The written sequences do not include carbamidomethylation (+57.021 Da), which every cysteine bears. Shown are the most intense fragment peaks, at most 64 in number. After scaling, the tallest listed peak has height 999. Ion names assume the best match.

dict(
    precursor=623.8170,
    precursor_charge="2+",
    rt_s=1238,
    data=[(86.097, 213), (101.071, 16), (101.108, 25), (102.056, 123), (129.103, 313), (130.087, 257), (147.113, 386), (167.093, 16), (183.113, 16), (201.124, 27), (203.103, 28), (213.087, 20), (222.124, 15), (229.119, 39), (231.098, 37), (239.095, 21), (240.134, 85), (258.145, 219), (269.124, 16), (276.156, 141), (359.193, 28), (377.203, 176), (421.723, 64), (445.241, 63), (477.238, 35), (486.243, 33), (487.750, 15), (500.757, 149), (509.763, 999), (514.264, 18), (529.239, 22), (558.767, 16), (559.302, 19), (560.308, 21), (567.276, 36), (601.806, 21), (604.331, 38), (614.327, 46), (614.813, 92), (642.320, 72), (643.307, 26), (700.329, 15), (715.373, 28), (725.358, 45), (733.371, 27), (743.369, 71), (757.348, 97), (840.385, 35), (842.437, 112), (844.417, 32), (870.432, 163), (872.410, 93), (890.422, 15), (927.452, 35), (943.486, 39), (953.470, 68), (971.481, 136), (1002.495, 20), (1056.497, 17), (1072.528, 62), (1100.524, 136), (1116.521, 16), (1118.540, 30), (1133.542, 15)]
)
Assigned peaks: 147.11 y1 +K, 276.16 y2 +E, 377.20 y3 +T, 604.33 y6 +GGI, 733.37 y7 +E, 445.24 y8++ +R, 509.76 y9++ +E, 1133.54 y10 +D, 567.28 y10++, 229.12 b2 +LD, 514.26 b4 +ER, 643.31 b5 +E, 700.33 b6 +G, 757.35 b7 +G, 870.43 b8 +I, 971.48 b9 +T, 486.24 b9++, 1100.52 b10 +E, 129.10 y1-H2O, 130.09 y1-NH3, 258.15 y2-H2O, 359.19 y3-H2O, 500.76 y9-H2O++, 1116.52 y10-NH3, 558.77 y10-NH3++, 953.47 b9-H2O, 477.24 b9-H2O++, 201.12 a2, 842.44 a8, 943.49 a9, 1072.53 a10, 614.81 p-H2O++, 203.10 int TE-CO, 213.09 int TE-H2O, 231.10 int TE, 86.10 imm. L/I, 101.11 imm. K, 102.06 imm. E
Putative peptide: LDEREGGITEK - secure, 99%
Modified residues: none
Bonds covered: 10 of 10
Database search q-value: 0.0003
Protein: Triosephosphate isomerase (TPI1, A0A671Y7U2)
Residues: 121-131
Taxon: Sparus aurata
Stretches of unproven order: none

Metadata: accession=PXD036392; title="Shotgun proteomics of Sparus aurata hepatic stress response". Sample origin: Sparus aurata. The sample: material: liver; trial: hypoxia; time: 48 h. Proteins were cut into peptides with trypsin. Mass spectrometer: Q Exactive.